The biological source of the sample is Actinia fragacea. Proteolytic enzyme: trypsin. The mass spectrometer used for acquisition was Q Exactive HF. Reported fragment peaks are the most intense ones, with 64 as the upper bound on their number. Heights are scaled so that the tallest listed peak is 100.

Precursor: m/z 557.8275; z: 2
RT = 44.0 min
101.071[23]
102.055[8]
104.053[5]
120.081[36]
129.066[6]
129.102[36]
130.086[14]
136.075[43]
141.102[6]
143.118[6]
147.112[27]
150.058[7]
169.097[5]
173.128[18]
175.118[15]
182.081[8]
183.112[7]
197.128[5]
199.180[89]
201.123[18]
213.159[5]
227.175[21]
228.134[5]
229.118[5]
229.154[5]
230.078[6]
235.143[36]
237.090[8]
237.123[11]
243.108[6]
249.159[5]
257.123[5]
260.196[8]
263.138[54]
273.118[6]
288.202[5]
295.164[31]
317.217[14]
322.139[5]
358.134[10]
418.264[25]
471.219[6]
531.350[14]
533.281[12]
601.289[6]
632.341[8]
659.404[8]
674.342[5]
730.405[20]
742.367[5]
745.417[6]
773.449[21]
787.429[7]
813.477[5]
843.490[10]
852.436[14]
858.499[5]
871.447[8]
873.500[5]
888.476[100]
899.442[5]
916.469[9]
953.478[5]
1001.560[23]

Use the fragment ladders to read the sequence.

Neutral mass 1113.640 Da (precursor m/z 557.8275, 2+).

y ions in order from the C-terminus, measured from water plus a proton (19.018):
y1 147.112: +128.094 = K
y2 260.196: +113.084 = L/I
y3 317.217: +57.021 = G
y4 418.264: +101.047 = T
y5 531.350: +113.086 = L/I
y6 659.404: +128.054 = Q
y7 773.449: +114.045 = N
y8 888.476: +115.027 = D
y9 1001.560: +113.084 = L/I
Delta (MH+ - last y): 113.09 = L/I

LLDNQLTGIK is the matched peptide, and its calculated mass is 1113.639 Da. Note that the steps do not separate L from I.

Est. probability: 99%
Fragment assignments:
147.11,y1
260.20,y2
317.22,y3
418.26,y4
531.35,y5
659.40,y6
773.45,y7
888.48,y8
1001.56,y9
227.18,b2
129.10,y1-H2O
130.09,y1-NH3
871.45,y8-NH3
199.18,a2
358.13,internal-DNQ
471.22,internal-LDNQ
101.07,imm Q